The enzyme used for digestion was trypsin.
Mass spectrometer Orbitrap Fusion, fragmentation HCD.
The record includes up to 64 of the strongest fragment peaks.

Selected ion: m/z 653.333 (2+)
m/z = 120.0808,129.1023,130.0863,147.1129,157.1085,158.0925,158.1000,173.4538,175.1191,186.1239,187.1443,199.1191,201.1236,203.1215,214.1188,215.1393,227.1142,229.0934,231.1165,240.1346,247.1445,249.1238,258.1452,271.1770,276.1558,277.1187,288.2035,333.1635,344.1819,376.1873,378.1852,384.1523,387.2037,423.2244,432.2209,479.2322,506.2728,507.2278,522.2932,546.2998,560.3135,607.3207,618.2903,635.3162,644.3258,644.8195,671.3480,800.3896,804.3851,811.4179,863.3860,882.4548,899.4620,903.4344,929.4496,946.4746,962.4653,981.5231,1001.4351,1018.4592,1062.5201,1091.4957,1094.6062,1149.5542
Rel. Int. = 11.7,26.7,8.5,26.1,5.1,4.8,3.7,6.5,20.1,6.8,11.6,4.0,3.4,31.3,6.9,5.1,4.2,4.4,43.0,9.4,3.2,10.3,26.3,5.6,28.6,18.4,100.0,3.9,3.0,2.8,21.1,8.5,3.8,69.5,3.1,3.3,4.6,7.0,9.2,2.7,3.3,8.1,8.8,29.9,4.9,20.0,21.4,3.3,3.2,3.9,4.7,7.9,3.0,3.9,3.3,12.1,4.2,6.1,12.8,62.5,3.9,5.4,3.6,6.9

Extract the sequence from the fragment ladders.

Precursor (2+) at m/z 653.333: neutral mass 1304.651 Da.

y ladder (C-terminus first), start = water + proton (19.018):
y1 175.1191: +156.1013 = R
y2 288.2035: +113.0844 = L/I
y? 671.3480: +383.1445 = an open gap
y? 800.3896: +129.0416 = E
y? 899.4620: +99.0724 = V
y? 1062.5201: +163.0581 = Y
y? 1149.5542: +87.0341 = S
Remaining mass between the last y ion and MH+: 156.10 = R

Series: b; read from: N-terminus; start: a proton (1.007):
b? 506.2728: +505.2655 = an open gap
b? 635.3162: +129.0434 = E
b? 903.4344: +268.1182 = perhaps H + M (order unknown)
b? 1018.4592: +115.0248 = D
Subtracting water and the last b ion from MH+: 269.19 = perhaps L/I + R (order unknown)

From these steps alone: RSYVE[gap 268.1182]DLR. L = Leu or Ile.

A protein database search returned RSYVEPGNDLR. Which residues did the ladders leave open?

PGN accounts for the 268.1182 gap (calc. 268.117).
The whole peptide comes to 1304.647 Da, against 1304.651 measured.

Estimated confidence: 99%
Interpreted peaks:
y1-H2O+	157.11
y1-NH3+	158.09
y1+	175.12
b2-NH3+	227.11
y2-NH3+	271.18
y2+	288.20
int. PGND	384.15
b4+	506.27
a5+	607.32
b5-NH3+	618.29
b5+	635.32
p-H2O++	644.33
p-NH3++	644.82
y6+	671.35
y7+	800.39
y8+	899.46
b8+	903.43
b9-NH3+	1001.44
b9+	1018.46
y9+	1062.52
y10+	1149.55